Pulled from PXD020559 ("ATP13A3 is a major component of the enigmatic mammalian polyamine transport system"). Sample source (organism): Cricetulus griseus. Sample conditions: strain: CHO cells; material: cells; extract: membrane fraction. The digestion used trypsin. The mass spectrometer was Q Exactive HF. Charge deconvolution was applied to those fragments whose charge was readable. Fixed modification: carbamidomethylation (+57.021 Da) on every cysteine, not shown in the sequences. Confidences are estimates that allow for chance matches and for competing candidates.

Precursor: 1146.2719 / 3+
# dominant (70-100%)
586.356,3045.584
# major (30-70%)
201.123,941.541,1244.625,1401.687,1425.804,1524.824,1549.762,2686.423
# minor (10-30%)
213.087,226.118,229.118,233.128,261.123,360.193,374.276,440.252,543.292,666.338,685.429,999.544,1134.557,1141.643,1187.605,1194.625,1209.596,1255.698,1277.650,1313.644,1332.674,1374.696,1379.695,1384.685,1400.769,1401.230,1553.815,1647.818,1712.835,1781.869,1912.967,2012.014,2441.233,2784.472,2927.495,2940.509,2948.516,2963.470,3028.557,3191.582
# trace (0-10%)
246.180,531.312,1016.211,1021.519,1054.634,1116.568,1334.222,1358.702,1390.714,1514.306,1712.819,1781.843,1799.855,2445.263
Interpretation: ASLDRPFTNLESAFYSIVGLNSLGAQVPDVKK (secure, 98%)
Formula: C155H246N40O48; Share of listed intensity explained: 45%; Bonds covered: 16 of 31; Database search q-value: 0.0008; Observed mass: 3435.794 Da; Order not shown by the fragments: A1-R5, P6-E11, A13-F14, G19-L20, G24-Q26, V30-K32
Fragment matches:
int(SL)	201.123
int(PD)	213.087
int(LD)	229.118
y3	374.276
int(PDVK)	440.252
b5	543.292
y5	586.356
b12²⁺	666.338
y6	685.429
y9	941.541
y10	1054.634
y11	1141.643
b11	1244.625
y12	1255.698
b12-H2O	1313.644
b13-H2O	1384.685
y26-NH3²⁺	1390.714
y14	1425.804
b14	1549.762
b15	1712.835
b16-H2O	1781.843
b16	1799.855
b17	1912.967
b18	2012.014
b28	2948.516